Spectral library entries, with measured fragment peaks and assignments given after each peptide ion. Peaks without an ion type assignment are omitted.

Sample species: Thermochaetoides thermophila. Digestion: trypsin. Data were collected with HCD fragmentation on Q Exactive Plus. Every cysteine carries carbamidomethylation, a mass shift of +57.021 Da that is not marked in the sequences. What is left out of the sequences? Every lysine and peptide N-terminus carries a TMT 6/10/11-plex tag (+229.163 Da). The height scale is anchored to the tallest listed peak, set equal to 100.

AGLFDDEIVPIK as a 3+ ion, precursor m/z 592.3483
102.055 | 2 [immonium E]; 120.080 | 4 [immonium F]; 169.133 | 1 [internal VP-CO]; 183.149 | 9 [internal PI-CO]; 197.128 | 1 [internal VP]
211.144 | 3 [internal PI]; 230.169 | 5 [tag ion]; 231.061 | 2 [internal DD]; 245.076 | 5 [internal DE]; 263.102 | 1 [internal FD]
293.709 | 25 [y3 2+]; 301.206 | 1 [b1]; 343.243 | 1 [y4 2+]; 360.100 | 2 [internal DDE]; 376.274 | 30 [y1]
378.128 | 2 [internal FDD]; 443.316 | 1 [a3]; 471.311 | 11 [b3]; 489.358 | 16 [y2]; 586.411 | 100 [y3]
618.379 | 9 [b4]; 685.479 | 10 [y4]; 733.406 | 13 [b5]; 848.433 | 32 [b6]; 949.480 | 10 [a7]
977.475 | 86 [b7]; 1062.566 | 6 [a8]; 1090.559 | 25 [b8]; 1189.628 | 6 [b9]
Confidence in the match: 99%

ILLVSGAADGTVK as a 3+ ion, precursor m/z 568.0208
145.060 | 5 [internal SG]; 159.076 | 4 [internal GT]; 187.071 | 4 [internal AD]; 216.097 | 9 [internal SGA]; 230.170 | 16 [tag ion]
256.092 | 5 [internal DGT-H2O]; 258.108 | 4 [internal AAD]; 274.103 | 4 [internal DGT]; 287.133 | 3 [internal SGAA]; 308.204 | 6 [y4-H2O 2+]
315.129 | 4 [internal GAAD]; 315.258 | 3 [a1]; 343.253 | 11 [b1]; 365.717 | 5 [y5-H2O 2+]; 376.275 | 100 [y1]
456.337 | 28 [b2]; 475.343 | 71 [y2]; 576.390 | 25 [y3]; 615.402 | 16 [y4-H2O]; 633.412 | 54 [y4]
640.494 | 3 [a4]; 668.490 | 61 [b4]; 730.429 | 28 [y5-H2O]; 737.511 | 5 [b5-H2O]; 748.439 | 47 [y5]
755.522 | 25 [b5]; 794.533 | 18 [b6-H2O]; 801.464 | 16 [y6-H2O]; 812.543 | 69 [b6]; 819.476 | 16 [y6]
855.586 | 7 [a7]; 883.580 | 42 [b7]; 929.526 | 3 [y8-H2O]; 954.617 | 10 [b8]; 1016.555 | 3 [y9-H2O]
1069.644 | 8 [b9]; 1126.664 | 4 [b10]; 1209.705 | 6 [b11-H2O]
Confidence in the match: 99%